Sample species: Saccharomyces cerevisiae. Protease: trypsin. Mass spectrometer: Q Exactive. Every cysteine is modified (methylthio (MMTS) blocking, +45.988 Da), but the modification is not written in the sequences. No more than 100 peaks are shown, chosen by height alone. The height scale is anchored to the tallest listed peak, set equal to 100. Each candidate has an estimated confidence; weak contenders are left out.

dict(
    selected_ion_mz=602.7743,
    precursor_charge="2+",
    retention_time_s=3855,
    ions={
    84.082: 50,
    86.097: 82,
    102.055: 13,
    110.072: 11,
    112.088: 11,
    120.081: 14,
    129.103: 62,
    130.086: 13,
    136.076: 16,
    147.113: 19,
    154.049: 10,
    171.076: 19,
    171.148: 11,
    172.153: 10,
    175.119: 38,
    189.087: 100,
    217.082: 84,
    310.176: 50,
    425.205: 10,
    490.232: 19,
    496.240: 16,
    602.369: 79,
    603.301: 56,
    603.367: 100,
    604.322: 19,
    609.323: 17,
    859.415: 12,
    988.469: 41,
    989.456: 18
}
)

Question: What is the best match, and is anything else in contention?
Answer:
- SEESYIADYK, 0.99

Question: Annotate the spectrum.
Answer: K-NH3 immonium 84.082; L/I immonium 86.097; E immonium 102.055; y1-H2O 129.103; y1-NH3 130.086; Y immonium 136.076; y1 147.113; a2 189.087; b2 217.082; y2 310.176; y3 425.205; y4 496.240; y5 609.323; y7 859.415; y8 988.469

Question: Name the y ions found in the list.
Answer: y1, y2, y3, y4, y5, y7 and y8.

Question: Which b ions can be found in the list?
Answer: b2.

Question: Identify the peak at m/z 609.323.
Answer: That's y5 at m/z 609.323, in other words the last 5 residues (IADYK), charge 1+.